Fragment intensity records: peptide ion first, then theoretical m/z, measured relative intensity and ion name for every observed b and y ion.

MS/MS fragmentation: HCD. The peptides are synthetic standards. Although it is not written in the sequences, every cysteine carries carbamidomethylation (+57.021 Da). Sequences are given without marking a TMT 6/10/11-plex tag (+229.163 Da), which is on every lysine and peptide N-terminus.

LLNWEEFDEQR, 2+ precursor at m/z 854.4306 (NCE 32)
	175.119/45.7 "y1"
	303.178/100.0 "y2"
	343.254/89.1 "b1"
	432.220/93.5 "y3"
	456.338/43.5 "b2"
	547.247/4.3 "y4"
	570.381/34.8 "b3"
	694.315/13.0 "y5"
	756.461/13.0 "b4"
	823.358/10.9 "y6"
	885.503/15.2 "b5"
	952.401/6.5 "y7"
	1014.546/13.0 "b6"
	1138.480/6.5 "y8"
	1161.614/4.3 "b7"
	1252.523/10.9 "y9"
	1276.641/15.2 "b8"
	1365.607/10.9 "y10"
	1405.684/6.5 "b9"

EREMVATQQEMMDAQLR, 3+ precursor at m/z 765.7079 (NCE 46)
	175.119/100.0 "y1"
	258.161/15.0 "b2^2+"
	288.203/16.0 "y2"
	322.682/34.0 "b3^2+"
	359.213/35.0 "b1"
	388.202/18.0 "b4^2+"
	416.262/7.0 "y3"
	437.736/19.0 "b5^2+"
	473.255/13.0 "b6^2+"
	487.299/95.0 "y4"
	515.314/8.0 "b2"
	523.779/8.0 "b7^2+"
	587.808/19.0 "b8^2+"
	602.326/26.0 "y5"
	644.357/13.0 "b3"
	651.837/16.0 "b9^2+"
	716.359/16.0 "b10^2+"
	733.366/20.0 "y6"
	775.397/13.0 "b4"
	864.407/18.0 "y7"
	874.465/14.0 "b5"
	945.503/9.0 "b6"
	1046.550/10.0 "b7"
	1121.508/6.0 "y9"
	1174.609/6.0 "b8"

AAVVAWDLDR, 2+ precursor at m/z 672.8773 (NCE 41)
	175.119/100.0 "y1"
	290.146/6.0 "y2"
	301.207/46.0 "b1"
	372.244/58.0 "b2"
	403.230/73.0 "y3"
	471.313/88.0 "b3"
	518.257/6.0 "y4"
	570.381/50.0 "b4"
	641.418/44.0 "b5"
	704.336/4.0 "y5"
	775.373/12.0 "y6"
	874.442/10.0 "y7"
	942.525/21.0 "b7"
	973.510/7.0 "y8"
	1044.547/8.0 "y9"
	1170.636/5.0 "b9"

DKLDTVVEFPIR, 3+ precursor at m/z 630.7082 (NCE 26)
	175.119/14.0 "y1"
	345.197/5.0 "b1"
	351.731/3.0 "b2^2+"
	385.256/2.0 "y3"
	408.273/5.0 "b3^2+"
	465.787/100.0 "b4^2+"
	516.310/8.0 "b5^2+"
	532.324/27.0 "y4"
	565.845/17.0 "b6^2+"
	615.379/15.0 "b7^2+"
	661.367/6.0 "y5"
	679.900/67.0 "b8^2+"
	753.434/25.0 "b9^2+"
	760.435/8.0 "y6"
	773.464/9.0 "y11^2+"
	801.961/3.0 "b10^2+"
	858.503/13.0 "b11^2+"
	859.504/5.0 "y7"
	960.551/35.0 "y8"
	1075.578/3.0 "y9"

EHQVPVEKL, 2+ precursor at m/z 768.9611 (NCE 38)
	359.213/35.0 "b1"
	489.360/19.0 "y2"
	496.272/31.0 "b2"
	589.858/4.0 "y8^2+"
	618.402/13.0 "y3"
	624.330/76.0 "b3"
	703.414/8.0 "b8^2+"
	717.471/4.0 "y4"
	723.399/52.0 "b4"
	814.524/100.0 "y5"
	820.451/2.0 "b5"
	913.592/19.0 "y6"
	919.520/3.0 "b6"
	1041.651/8.0 "y7"
	1048.562/4.0 "b7"
	1178.709/7.0 "y8"

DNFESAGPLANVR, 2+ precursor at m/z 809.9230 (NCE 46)
	175.119/93.0 "y1"
	274.187/20.0 "y2"
	345.197/100.0 "b1"
	388.230/13.0 "y3"
	399.235/1.0 "y8^2+"
	459.240/75.0 "b2"
	507.272/3.0 "y10^2+"
	572.352/3.0 "y5"
	606.308/49.0 "b3"
	669.404/8.0 "y6"
	726.426/11.0 "y7"
	735.351/65.0 "b4"
	797.463/8.0 "y8"
	822.383/50.0 "b5"
	884.495/15.0 "y9"
	893.420/27.0 "b6"
	950.442/67.0 "b7"
	1013.537/4.0 "y10"
	1047.495/3.0 "b8"
	1160.606/3.0 "y11"
	1274.649/5.0 "y12"

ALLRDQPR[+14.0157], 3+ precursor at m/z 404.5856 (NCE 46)
	143.597/1.0 "y2^2+"
	189.135/51.0 "y1"
	286.187/26.0 "y2"
	301.207/100.0 "b1"
	342.242/5.0 "b4^2+"
	399.755/9.0 "b5^2+"
	414.246/19.0 "y3"
	414.291/50.0 "b2"
	456.275/3.0 "y7^2+"
	463.785/1.0 "b6^2+"
	527.375/9.0 "b3"
	529.273/11.0 "y4"

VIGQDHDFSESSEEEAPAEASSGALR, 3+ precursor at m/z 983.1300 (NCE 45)
	175.119/37.0 "y1"
	288.203/4.0 "y2"
	329.239/58.0 "b1"
	359.240/2.0 "y3"
	416.262/6.0 "y4"
	440.248/24.0 "b6^2+"
	442.323/33.0 "b2"
	497.761/86.0 "b7^2+"
	499.344/21.0 "b3"
	503.294/6.0 "y5"
	571.296/7.0 "b8^2+"
	590.326/6.0 "y6"
	614.812/3.0 "b9^2+"
	627.403/24.0 "b4"
	644.312/2.0 "y13^2+"
	661.363/18.0 "y7"
	679.333/2.0 "b10^2+"
	722.849/1.0 "b11^2+"
	742.430/100.0 "b5"
	766.365/1.0 "b12^2+"
	790.405/6.0 "y8"
	861.442/8.0 "y9"
	879.489/4.0 "b6"
	958.495/17.0 "y10"
	994.516/7.0 "b7"
	1029.532/8.0 "y11"
	1141.584/2.0 "b8"
	1158.575/3.0 "y12"
	1287.618/2.0 "y13"